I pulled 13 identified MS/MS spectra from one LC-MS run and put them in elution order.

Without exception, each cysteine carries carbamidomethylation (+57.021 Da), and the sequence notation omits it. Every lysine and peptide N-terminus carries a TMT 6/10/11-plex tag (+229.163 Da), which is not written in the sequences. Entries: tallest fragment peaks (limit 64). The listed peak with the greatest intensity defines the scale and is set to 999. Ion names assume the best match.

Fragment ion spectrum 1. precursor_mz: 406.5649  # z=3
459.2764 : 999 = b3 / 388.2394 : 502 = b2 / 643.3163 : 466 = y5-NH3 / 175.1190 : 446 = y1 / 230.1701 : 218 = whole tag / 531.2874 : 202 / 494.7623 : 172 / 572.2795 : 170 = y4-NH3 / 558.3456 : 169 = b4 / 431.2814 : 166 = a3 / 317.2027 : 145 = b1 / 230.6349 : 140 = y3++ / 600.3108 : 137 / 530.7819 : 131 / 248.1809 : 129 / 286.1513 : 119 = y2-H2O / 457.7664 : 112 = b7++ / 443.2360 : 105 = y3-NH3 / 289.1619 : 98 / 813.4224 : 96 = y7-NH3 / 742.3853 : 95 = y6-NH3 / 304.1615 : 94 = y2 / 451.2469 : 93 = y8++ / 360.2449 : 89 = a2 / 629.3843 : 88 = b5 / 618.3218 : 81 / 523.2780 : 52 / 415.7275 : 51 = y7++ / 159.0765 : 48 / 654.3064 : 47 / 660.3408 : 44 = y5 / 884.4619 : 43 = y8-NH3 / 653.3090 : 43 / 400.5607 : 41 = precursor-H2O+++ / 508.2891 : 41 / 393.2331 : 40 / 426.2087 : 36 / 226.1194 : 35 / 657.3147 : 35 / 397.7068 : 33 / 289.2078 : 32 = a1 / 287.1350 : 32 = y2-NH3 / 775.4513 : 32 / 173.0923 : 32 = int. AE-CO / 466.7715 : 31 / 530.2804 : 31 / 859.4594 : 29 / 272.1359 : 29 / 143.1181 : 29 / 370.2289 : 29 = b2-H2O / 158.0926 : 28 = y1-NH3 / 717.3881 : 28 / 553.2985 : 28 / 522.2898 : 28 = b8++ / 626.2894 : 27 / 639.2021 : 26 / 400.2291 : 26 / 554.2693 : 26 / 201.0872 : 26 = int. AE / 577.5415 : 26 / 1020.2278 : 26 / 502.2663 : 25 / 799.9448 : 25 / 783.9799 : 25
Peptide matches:
1. SAAVAERER, probability 99%
Monoisotopic mass: 1216.6727 Da; Protein: E3 ubiquitin-protein ligase TRIM47 (TRIM47, Q96LD4)

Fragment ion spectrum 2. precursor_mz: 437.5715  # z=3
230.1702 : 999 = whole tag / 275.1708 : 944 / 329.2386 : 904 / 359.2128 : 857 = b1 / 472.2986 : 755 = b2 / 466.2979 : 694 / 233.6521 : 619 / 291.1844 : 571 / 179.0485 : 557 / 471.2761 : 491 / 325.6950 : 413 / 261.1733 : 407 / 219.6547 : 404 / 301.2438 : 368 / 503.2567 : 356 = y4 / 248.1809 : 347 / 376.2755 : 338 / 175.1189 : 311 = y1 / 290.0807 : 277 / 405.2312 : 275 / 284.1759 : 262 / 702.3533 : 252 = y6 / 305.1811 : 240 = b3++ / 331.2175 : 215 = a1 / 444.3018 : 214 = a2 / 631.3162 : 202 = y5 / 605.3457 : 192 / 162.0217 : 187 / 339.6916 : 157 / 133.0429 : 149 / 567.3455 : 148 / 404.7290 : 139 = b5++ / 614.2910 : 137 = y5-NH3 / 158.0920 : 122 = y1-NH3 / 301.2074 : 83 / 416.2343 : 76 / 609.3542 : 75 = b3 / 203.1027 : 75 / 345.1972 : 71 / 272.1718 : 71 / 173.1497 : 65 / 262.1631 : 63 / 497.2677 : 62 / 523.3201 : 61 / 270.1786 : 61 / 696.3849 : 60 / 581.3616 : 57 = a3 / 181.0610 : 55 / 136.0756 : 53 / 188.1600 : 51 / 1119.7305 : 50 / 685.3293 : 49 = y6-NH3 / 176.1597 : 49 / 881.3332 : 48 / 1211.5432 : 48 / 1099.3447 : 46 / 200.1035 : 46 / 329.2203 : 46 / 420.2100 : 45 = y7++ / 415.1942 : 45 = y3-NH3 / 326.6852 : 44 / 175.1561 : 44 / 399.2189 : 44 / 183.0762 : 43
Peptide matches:
1. ELHAQAQER, probability 99%
Monoisotopic mass: 1309.6942 Da; Protein: IQ calmodulin-binding motif-containing protein 1 (IQCB1, Q15051)

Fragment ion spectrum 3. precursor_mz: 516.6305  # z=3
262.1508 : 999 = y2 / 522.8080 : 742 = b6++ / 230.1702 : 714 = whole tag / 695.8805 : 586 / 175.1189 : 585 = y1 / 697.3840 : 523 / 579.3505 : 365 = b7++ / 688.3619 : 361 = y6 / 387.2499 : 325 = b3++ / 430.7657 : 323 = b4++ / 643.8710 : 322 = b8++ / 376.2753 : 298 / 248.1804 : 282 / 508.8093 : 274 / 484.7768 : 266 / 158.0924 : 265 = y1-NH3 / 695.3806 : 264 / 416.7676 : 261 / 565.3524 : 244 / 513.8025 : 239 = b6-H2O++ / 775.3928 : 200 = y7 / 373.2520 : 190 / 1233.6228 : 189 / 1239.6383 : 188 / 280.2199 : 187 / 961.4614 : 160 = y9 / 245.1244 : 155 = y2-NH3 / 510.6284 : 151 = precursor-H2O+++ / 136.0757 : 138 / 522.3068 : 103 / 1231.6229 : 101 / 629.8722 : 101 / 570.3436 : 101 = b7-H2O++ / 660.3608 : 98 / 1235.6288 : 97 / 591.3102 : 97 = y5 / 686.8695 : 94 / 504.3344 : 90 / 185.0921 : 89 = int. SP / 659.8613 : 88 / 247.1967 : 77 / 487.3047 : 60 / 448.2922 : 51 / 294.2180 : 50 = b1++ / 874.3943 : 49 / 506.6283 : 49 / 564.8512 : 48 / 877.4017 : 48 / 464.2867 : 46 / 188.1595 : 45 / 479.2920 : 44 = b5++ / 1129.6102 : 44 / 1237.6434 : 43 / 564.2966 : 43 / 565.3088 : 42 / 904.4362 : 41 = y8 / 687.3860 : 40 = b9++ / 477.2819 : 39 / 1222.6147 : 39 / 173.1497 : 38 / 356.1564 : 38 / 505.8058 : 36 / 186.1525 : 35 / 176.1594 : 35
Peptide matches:
1. KGESPSLESR, probability 99%
Monoisotopic mass: 1546.8721 Da; Protein: Polyhomeotic-like protein 3 (PHC3, Q8NDX5)

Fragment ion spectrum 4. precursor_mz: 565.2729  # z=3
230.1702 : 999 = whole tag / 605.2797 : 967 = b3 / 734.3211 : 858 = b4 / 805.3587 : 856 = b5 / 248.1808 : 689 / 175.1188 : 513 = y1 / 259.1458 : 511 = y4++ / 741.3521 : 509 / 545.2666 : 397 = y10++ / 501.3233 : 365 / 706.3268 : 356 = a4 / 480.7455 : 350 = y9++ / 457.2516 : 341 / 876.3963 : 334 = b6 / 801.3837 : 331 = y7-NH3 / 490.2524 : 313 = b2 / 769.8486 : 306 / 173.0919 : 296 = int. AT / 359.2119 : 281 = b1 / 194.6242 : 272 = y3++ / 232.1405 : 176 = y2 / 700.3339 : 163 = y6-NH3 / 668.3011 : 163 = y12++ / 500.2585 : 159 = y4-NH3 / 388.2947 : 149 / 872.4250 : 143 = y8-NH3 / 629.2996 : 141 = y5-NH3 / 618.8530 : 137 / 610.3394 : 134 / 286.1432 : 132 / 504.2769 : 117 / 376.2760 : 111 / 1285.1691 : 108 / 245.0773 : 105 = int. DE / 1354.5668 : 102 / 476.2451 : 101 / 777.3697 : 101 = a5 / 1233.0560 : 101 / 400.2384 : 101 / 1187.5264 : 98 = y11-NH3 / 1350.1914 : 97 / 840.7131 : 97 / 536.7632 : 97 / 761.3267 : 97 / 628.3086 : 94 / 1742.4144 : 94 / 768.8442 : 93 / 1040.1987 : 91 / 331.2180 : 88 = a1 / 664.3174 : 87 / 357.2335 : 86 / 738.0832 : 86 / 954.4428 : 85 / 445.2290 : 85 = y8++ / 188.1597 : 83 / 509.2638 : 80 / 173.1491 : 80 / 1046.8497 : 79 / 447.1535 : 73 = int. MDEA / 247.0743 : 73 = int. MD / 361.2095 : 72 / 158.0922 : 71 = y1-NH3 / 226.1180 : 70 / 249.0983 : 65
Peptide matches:
1. EMDEAATAEERGR, probability 99%
Monoisotopic mass: 1692.7940 Da; Protein: Eukaryotic translation initiation factor 4 gamma 1 (EIF4G1, Q04637)

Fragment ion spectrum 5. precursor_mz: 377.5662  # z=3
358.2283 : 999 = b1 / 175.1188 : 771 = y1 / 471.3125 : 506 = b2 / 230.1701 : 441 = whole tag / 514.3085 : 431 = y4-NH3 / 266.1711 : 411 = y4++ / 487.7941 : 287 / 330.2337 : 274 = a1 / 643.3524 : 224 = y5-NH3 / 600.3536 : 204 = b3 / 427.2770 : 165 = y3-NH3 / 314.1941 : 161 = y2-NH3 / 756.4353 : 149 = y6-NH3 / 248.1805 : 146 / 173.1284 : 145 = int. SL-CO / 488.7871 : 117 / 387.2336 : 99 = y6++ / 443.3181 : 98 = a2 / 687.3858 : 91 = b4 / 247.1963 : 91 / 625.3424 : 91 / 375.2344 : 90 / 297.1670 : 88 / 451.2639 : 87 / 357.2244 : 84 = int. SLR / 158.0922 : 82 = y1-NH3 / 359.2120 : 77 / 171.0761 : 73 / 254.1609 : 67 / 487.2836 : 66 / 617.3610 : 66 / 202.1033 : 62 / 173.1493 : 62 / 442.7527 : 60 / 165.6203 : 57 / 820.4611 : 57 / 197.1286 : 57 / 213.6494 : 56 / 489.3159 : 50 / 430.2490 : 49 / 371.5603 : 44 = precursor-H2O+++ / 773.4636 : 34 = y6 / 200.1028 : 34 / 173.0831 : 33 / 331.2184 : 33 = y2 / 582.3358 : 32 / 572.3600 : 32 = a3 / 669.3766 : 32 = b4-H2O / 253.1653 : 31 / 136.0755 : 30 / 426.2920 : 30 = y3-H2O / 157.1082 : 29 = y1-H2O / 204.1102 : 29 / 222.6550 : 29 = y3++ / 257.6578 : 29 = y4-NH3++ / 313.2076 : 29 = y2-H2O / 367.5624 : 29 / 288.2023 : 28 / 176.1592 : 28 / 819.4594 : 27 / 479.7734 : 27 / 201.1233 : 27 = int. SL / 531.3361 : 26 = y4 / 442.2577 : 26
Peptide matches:
1. QLESLRR, probability 99%
Monoisotopic mass: 1129.6770 Da; Protein: Mini-chromosome maintenance complex-binding protein (MCMBP, Q9BTE3)

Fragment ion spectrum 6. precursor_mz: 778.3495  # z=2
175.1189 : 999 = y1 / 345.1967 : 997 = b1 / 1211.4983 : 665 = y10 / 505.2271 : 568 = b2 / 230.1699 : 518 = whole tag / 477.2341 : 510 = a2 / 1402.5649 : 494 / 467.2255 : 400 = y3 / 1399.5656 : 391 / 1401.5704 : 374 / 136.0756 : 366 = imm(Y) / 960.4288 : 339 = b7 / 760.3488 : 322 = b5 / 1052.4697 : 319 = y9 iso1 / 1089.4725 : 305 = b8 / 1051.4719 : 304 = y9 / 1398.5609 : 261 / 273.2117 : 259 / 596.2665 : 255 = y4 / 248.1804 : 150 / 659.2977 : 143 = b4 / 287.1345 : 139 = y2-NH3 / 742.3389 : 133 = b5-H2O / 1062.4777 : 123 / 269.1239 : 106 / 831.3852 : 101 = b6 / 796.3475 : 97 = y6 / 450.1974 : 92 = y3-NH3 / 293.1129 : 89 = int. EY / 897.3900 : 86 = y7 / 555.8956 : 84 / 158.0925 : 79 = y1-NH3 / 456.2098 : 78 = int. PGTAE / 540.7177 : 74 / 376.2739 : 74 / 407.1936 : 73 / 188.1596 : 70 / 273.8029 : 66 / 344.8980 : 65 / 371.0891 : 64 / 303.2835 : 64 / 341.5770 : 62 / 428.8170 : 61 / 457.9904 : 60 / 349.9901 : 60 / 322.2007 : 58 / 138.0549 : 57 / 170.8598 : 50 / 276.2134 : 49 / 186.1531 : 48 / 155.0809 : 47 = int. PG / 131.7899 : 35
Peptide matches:
1. DCPGTAEEYER, probability 99%
Monoisotopic mass: 1554.6823 Da; Protein: Cytoplasmic FMR1-interacting protein 2 (CYFIP2, Q96F07)

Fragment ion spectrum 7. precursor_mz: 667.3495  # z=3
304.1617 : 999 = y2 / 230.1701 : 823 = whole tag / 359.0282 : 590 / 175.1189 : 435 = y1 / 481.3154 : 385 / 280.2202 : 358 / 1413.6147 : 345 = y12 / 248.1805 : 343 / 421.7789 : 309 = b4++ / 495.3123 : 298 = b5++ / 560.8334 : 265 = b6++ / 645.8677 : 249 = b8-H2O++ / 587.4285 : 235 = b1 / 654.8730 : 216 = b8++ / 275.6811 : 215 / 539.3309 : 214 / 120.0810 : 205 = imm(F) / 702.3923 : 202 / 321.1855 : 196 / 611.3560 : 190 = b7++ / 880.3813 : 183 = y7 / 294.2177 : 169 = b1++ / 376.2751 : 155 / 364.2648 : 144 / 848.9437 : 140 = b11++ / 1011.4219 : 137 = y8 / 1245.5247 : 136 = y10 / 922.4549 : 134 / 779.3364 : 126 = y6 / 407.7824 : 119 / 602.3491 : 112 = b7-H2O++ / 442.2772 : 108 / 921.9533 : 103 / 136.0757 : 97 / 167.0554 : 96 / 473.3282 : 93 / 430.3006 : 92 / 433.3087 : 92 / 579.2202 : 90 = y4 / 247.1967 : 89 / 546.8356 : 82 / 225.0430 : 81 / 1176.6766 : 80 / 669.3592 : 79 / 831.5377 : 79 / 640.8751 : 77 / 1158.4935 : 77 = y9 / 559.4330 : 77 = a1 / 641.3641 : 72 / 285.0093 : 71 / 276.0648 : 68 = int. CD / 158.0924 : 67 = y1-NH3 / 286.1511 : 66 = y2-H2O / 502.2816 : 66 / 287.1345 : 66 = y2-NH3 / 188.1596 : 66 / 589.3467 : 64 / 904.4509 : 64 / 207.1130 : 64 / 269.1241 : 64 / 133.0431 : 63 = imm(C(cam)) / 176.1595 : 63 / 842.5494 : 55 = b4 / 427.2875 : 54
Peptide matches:
1. KPASFMTSICDER, probability 99%
Monoisotopic mass: 1999.0273 Da; Protein: ATP-citrate synthase (ACLY, P53396)

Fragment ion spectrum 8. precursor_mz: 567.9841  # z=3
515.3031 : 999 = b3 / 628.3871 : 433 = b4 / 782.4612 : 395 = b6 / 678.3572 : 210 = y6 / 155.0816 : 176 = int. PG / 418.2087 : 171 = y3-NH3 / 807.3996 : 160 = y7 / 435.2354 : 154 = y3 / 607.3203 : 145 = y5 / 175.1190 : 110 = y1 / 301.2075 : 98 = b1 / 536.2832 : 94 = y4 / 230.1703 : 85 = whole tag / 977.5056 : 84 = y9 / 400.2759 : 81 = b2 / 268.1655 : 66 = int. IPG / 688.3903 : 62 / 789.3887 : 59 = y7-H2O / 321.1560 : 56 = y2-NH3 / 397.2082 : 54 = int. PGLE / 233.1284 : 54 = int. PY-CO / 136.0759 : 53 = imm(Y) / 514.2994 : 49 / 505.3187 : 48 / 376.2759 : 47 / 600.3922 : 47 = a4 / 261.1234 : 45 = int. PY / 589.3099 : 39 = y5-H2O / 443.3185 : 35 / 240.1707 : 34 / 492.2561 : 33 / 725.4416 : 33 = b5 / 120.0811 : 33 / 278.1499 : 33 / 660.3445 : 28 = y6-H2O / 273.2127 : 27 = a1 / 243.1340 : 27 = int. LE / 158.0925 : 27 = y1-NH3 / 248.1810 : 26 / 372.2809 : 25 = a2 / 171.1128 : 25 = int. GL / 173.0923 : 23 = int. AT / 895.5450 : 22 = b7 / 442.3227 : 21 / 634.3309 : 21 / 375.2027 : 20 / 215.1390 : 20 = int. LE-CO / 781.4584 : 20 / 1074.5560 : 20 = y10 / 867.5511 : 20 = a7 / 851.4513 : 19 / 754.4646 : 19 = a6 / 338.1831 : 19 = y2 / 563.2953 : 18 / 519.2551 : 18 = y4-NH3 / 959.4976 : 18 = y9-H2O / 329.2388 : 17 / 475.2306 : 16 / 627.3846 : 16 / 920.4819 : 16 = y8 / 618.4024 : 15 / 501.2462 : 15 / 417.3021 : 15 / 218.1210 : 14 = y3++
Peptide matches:
1. AVDIPGLEAATPYR, probability 99%
Monoisotopic mass: 1700.9300 Da; Protein: Tenascin (TNC, P24821)

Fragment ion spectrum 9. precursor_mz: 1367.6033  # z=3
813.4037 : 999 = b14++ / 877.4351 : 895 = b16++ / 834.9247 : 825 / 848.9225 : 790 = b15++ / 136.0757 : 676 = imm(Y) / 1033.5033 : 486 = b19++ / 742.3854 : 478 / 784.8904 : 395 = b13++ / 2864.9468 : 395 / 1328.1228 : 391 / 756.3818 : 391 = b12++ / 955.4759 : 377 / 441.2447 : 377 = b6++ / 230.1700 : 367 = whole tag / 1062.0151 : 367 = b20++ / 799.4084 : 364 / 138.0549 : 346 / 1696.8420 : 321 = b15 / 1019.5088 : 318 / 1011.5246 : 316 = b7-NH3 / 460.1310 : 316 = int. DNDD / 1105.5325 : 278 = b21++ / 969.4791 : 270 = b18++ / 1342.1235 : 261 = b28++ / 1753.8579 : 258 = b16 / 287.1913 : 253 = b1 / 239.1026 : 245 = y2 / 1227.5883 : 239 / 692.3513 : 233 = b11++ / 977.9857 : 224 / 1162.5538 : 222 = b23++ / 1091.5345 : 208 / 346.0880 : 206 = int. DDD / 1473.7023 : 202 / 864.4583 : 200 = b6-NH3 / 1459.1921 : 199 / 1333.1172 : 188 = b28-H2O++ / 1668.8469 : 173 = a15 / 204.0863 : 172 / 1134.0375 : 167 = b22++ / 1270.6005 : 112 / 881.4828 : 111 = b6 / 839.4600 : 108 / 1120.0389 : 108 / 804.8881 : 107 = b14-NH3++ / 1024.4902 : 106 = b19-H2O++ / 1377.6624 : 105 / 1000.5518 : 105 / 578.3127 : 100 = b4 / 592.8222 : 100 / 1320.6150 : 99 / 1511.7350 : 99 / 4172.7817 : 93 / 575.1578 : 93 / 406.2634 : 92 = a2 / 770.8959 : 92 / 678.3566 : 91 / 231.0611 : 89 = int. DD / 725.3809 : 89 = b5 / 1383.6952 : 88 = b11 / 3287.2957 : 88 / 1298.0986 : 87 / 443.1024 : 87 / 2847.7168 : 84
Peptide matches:
1. GFGSFRFPSGNQGGAGPSQGSGGGTGGSVYTEDNDDDLYG, probability 90%
Monoisotopic mass: 4099.7895 Da; Protein: Transitional endoplasmic reticulum ATPase (VCP, P55072)

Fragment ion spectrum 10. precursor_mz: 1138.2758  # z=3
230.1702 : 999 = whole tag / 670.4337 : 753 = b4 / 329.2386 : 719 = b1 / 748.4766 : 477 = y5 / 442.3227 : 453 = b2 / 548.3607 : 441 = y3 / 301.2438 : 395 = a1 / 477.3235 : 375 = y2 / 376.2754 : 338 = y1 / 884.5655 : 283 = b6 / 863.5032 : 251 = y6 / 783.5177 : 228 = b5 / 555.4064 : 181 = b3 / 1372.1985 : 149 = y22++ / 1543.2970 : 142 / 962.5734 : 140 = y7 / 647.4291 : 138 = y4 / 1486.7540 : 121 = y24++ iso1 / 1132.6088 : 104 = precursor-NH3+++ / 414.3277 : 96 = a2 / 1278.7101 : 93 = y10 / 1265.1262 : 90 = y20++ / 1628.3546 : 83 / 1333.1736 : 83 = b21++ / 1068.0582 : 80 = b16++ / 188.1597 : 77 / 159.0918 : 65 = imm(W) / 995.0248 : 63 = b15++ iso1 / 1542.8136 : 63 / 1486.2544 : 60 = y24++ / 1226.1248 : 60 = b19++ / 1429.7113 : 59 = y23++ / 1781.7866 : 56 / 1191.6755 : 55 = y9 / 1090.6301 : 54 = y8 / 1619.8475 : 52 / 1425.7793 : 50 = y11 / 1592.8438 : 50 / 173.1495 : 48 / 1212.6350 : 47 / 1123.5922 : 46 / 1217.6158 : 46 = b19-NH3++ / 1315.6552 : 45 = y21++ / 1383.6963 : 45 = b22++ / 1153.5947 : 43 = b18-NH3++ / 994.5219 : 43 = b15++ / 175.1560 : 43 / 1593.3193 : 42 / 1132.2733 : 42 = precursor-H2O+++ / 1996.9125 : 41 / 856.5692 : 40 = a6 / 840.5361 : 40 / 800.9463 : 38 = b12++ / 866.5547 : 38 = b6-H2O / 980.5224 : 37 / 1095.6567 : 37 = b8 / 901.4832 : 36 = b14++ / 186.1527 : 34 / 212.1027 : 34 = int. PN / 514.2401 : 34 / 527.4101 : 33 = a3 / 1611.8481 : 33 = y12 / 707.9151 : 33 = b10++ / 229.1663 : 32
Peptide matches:
1. VILDLTPNYRGENSWFSTQVDTVATK, probability 99%
Monoisotopic mass: 3411.8080 Da; Protein: Amino acid transporter heavy chain SLC3A2 (SLC3A2, P08195)

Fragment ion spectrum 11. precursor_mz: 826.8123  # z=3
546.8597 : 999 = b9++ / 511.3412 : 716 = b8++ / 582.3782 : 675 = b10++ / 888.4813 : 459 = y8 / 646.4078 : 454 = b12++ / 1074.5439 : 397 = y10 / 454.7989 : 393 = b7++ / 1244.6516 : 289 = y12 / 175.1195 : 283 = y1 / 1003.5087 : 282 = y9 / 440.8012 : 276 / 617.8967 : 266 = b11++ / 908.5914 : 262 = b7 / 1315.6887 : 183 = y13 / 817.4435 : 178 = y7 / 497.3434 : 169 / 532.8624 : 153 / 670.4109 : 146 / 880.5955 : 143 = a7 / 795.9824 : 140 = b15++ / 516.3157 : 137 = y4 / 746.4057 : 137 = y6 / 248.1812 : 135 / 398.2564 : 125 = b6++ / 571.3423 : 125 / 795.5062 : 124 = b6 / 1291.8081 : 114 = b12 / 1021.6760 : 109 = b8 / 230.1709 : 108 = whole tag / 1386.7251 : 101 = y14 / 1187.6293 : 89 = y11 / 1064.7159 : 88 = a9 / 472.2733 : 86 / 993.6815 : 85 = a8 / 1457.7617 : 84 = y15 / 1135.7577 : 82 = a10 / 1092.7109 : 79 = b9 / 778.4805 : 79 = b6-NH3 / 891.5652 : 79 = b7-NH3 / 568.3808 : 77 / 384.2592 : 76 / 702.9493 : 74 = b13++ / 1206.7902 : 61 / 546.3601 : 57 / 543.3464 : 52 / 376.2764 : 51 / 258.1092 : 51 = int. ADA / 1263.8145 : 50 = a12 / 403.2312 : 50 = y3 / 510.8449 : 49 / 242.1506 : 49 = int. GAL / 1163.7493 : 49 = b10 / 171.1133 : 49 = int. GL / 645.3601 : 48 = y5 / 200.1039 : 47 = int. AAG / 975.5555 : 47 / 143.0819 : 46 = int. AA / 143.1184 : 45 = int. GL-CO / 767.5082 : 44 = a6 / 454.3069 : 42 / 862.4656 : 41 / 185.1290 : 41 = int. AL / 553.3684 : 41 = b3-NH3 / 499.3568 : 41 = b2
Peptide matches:
1. LRAPGALLAAAGLADAATEIVER, probability 99%
Monoisotopic mass: 2477.4169 Da; Protein: Vacuolar protein sorting-associated protein 51 homolog (VPS51, Q9UID3)

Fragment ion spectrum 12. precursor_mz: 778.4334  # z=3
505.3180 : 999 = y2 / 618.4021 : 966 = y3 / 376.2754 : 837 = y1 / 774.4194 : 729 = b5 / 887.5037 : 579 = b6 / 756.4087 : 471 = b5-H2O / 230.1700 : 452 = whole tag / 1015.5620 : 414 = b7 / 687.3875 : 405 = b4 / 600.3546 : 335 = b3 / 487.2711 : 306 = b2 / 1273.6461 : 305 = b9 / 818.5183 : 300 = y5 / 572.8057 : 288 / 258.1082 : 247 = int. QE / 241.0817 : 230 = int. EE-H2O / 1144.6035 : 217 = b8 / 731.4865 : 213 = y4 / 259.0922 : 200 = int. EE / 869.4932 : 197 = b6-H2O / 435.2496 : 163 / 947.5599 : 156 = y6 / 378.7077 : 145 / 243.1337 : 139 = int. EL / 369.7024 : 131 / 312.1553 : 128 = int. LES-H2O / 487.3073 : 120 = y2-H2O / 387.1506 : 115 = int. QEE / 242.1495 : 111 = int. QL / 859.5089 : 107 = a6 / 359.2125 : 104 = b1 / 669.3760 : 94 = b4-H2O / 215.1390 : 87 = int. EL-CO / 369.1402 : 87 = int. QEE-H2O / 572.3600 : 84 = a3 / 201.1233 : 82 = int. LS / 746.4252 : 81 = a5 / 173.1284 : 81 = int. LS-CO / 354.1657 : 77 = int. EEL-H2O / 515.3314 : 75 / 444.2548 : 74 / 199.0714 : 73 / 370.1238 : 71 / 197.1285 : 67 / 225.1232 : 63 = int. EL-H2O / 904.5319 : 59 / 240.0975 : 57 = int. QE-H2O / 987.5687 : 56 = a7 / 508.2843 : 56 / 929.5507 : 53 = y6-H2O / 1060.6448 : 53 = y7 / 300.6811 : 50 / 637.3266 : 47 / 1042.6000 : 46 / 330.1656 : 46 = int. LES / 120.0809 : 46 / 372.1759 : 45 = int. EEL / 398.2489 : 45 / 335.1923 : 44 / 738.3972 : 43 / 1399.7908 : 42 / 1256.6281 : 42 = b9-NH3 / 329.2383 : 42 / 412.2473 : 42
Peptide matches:
1. EQLSSLQEELESLLEK, probability 99%
Monoisotopic mass: 2332.2779 Da; Protein: Transcription initiation factor TFIID subunit 7 (TAF7, Q15545)

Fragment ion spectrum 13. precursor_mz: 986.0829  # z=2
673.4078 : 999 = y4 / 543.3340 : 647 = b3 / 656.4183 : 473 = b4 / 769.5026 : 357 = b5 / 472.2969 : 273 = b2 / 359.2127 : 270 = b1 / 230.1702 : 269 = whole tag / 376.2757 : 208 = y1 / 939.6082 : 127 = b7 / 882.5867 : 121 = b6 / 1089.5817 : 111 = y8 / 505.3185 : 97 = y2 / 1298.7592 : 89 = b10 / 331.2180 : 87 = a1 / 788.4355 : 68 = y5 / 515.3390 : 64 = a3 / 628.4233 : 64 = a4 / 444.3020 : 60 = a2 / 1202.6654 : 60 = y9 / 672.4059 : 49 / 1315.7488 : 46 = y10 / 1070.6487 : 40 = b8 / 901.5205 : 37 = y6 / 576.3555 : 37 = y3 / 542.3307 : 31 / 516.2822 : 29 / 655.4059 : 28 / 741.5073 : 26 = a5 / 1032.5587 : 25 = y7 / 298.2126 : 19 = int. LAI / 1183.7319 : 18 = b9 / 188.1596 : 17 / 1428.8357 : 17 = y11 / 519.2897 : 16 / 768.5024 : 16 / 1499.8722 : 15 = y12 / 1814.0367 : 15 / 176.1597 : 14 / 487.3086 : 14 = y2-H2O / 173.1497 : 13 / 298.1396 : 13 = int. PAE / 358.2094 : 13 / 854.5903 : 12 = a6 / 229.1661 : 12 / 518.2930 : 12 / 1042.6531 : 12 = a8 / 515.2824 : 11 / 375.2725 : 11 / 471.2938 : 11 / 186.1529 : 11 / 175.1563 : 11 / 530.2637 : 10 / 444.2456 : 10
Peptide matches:
1. ELAILLGMLDPAEK, probability 99%
Monoisotopic mass: 1970.1528 Da; Protein: Peroxiredoxin-6 (PRDX6, P30041)

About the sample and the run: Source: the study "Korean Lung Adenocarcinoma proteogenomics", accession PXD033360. Species: Homo sapiens. Conditions of this sample: material: lung tissue; clinical group: never-smoker lung adenocarcinoma without EGFR or ALK alteration; extract: tryptic peptides, high-pH reversed-phase fraction, global proteome; fraction: 17. The protein sample was treated with trypsin for digestion. Instrument: Q Exactive; fragmentation: HCD.